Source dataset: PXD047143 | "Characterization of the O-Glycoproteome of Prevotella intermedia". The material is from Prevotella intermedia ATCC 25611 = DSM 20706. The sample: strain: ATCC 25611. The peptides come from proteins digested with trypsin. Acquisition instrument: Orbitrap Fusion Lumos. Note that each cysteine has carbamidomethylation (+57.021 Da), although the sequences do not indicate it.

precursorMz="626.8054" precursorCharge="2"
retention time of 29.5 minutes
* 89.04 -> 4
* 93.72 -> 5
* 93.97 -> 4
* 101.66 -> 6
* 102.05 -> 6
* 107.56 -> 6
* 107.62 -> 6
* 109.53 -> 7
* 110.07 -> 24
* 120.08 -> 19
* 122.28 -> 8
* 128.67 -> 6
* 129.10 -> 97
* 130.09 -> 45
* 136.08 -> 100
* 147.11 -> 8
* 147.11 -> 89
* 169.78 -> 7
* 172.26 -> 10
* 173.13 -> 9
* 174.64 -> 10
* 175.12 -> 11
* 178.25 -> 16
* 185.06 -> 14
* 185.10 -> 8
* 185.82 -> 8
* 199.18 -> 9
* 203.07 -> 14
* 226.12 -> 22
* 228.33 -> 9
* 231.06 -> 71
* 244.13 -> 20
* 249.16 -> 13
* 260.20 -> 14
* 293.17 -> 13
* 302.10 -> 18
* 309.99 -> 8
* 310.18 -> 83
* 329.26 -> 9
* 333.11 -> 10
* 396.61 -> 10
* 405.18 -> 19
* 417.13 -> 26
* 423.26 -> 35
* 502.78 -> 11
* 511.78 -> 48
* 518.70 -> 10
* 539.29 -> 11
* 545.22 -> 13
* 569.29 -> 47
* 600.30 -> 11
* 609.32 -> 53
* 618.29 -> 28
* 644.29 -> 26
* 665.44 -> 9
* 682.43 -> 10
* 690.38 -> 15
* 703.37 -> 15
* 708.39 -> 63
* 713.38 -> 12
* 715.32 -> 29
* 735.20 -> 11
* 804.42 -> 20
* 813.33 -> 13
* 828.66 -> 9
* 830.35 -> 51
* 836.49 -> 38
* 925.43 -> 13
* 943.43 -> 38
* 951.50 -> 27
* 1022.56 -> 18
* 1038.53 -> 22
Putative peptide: N[+0.9840]DADKVADIYK
P(correct): 99%
Mods: deamidation on N1
Chemical formula: C54H85N13O21
Precursor error: -1.6 ppm
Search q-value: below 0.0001
Measured neutral mass: 1251.596 Da
Order taken from the database: none
Peak labels: 147.11 [y1]; 310.18 [y2]; 423.26 [y3]; 609.32 [y5]; 708.39 [y6]; 836.49 [y7]; 1022.56 [y9]; 511.78 [y9(2+)]; 569.29 [y10(2+)]; 231.06 [b2]; 302.10 [b3]; 417.13 [b4]; 545.22 [b5]; 644.29 [b6]; 715.32 [b7]; 830.35 [b8]; 943.43 [b9]; 129.10 [y1-18]; 130.09 [y1-17]; 690.38 [y6-18]; 813.33 [b8-17]; 925.43 [b9-18]; 203.07 [a2]; 618.29 [parent-17(2+)]; 244.13 [int(DK)]; 136.08 [immonium Y]